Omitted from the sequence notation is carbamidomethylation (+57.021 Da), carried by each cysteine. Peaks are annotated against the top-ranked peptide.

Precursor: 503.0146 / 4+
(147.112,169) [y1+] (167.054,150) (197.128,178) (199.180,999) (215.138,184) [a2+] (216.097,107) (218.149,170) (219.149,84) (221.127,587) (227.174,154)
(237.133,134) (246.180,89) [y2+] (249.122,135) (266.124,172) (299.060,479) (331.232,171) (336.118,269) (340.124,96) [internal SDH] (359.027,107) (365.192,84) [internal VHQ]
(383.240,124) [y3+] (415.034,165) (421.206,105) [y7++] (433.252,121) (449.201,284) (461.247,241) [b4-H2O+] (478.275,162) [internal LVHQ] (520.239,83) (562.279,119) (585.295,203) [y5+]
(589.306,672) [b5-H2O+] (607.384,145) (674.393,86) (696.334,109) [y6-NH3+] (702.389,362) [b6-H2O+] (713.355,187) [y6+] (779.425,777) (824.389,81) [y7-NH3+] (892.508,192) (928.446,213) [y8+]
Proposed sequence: ELVHQLLTFSQQSDHVK
Posterior probability: 90%
Modified residues: none; Theoretical neutral mass: 2008.0378 Da; Precursor mass error: -4.2 ppm; Explained intensity: 34%; Cleavages seen: 7 of 16; Source protein: histidine kinase (NITMOv2_0173, A0A0K2G6N9); Residues: 611-627; Taxon: Nitrospira moscoviensis; Order not shown by the fragments: E1-F9, S13-D14

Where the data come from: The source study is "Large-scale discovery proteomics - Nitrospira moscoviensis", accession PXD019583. Derived from Nitrospira moscoviensis. The sample: run type: fraction series; strain: M-1; genome: NZ_CP011801.1; material: cells; medium: NOB mineral salts medium with nitrite; setting: membrane bioreactor, steady state; extract: soluble protein fraction, high pH reversed-phase fractionated; fraction: high pH fraction 6. Enzyme used for proteolysis: trypsin. Instrument used: Q Exactive.